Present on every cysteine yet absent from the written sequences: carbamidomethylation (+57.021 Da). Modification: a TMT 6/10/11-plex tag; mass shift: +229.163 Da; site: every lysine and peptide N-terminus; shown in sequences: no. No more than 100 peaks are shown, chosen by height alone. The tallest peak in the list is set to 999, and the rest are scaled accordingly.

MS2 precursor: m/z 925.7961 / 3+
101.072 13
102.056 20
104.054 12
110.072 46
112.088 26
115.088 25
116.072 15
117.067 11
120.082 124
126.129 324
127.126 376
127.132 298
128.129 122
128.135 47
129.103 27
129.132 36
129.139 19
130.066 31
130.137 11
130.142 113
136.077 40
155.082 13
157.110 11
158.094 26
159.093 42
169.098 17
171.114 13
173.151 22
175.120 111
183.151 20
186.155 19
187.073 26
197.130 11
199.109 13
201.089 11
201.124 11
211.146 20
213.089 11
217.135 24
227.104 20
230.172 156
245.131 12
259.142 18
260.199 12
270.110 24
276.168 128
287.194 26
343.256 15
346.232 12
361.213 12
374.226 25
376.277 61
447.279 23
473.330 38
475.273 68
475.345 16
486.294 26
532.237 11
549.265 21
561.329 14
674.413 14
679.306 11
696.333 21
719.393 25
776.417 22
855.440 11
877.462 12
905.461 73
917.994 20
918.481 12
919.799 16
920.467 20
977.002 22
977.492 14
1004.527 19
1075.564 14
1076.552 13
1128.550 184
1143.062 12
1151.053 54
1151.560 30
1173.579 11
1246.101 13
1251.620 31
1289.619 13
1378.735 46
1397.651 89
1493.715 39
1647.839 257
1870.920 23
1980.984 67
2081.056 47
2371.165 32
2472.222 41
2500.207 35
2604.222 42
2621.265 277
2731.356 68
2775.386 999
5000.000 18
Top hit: GSTPFGEVAFRPGDWFVFGSETR
Confidence in the match: near certain, 99%
Elemental formula: C126[13C]4H184N31[15N]O36; Precursor mass error: +0.3 ppm; Cleavages seen: 16 of 22; Observed mass: 2774.366 Da
Explained peaks: 2775.386 is parent | 127.126 is reporter | 126.129 is reporter | 127.132 is reporter | 1647.839 is b14 | 1128.550 is y9 | 230.172 is whole tag | 276.168 is y2 | 120.082 is immonium F | 128.129 is reporter | 130.142 is reporter | 175.120 is y1 | 1397.651 is y12 | 905.461 is b7 | 475.273 is b3 | 1980.984 is b16 | 1151.053 is y20 2+ | 128.135 is reporter | 1378.735 is b11 | 159.093 is immonium W | 2472.222 is a21 | 129.132 is reporter | 2500.207 is b21 | 2371.165 is b20 | 1151.560 is y20 2+ M+1 | 158.094 is y1-NH3 | 287.194 is b1 | 112.088 is immonium R-NH3 | 719.393 is b5 | 374.226 is b2 | 270.110 is int. PGD | 447.279 is a3 | 1870.920 is y16 | 776.417 is b6 | 696.333 is y6 | 549.265 is y5 | 102.056 is immonium E | 129.139 is reporter | 1004.527 is b8 | 259.142 is y2-NH3 | 919.799 is parent-H2O 3+ | 1075.564 is b9 | 346.232 is a2 | 877.462 is a7 | 532.237 is y5-NH3 | 679.306 is y6-NH3 | 130.137 is reporter | 157.110 is y1-H2O

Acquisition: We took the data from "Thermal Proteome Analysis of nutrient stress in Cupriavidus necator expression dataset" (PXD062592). Material from Cupriavidus necator H16 was analysed. Sample conditions: strain: H16; material: cells. Proteins were proteolysed with trypsin. Instrument for these spectra: Q Exactive. These are deconvoluted peaks, so an ion of higher charge, the precursor included, can appear at its 1+ m/z.